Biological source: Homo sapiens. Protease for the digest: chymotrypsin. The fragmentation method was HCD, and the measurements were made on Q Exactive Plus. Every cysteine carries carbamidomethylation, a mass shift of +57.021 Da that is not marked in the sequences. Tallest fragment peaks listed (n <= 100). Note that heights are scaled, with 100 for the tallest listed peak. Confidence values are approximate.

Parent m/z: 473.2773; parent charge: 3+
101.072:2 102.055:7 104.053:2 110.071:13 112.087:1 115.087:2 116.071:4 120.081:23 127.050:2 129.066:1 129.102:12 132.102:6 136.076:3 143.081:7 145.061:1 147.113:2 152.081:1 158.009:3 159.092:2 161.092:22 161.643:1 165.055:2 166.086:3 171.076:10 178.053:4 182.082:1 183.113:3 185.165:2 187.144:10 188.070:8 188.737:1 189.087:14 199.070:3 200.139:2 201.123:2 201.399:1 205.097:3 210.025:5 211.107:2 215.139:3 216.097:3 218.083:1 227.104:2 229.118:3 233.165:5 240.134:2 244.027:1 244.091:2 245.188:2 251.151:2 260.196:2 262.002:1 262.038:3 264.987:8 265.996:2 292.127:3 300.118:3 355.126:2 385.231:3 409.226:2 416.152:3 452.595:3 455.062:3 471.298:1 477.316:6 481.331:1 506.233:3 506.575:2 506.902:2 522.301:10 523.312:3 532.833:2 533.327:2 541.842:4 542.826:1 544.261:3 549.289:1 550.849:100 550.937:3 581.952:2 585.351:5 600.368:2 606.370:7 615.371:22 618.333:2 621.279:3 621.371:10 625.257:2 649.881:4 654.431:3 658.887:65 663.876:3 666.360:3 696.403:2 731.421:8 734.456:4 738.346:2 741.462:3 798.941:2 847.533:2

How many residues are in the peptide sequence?
Residues: 12.

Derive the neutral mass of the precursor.
Neutral mass = 3 × (m/z − 1.00728) = 1416.810 Da.

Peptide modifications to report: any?
Modifications to report: none.

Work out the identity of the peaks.
550.849 (y9++) | 658.887 (y11++) | 120.081 (immonium F) | 615.371 (y10++) | 161.092 (a2) | 189.087 (b2) | 171.076 (b2-H2O) | 621.371 (y5) | 522.301 (y4) | 606.370 (y10-H2O++) | 102.055 (immonium E) | 541.842 (y9-H2O++) | 649.881 (y11-H2O++) | 734.456 (y6) | 166.086 (y1) | 666.360 (b6-H2O) | 300.118 (b3-H2O) | 847.533 (y7) | 227.104 (internal EP) | 112.087 (immonium R-NH3)

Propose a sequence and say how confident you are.
TSEPRLIVIRSF
Certainty: confident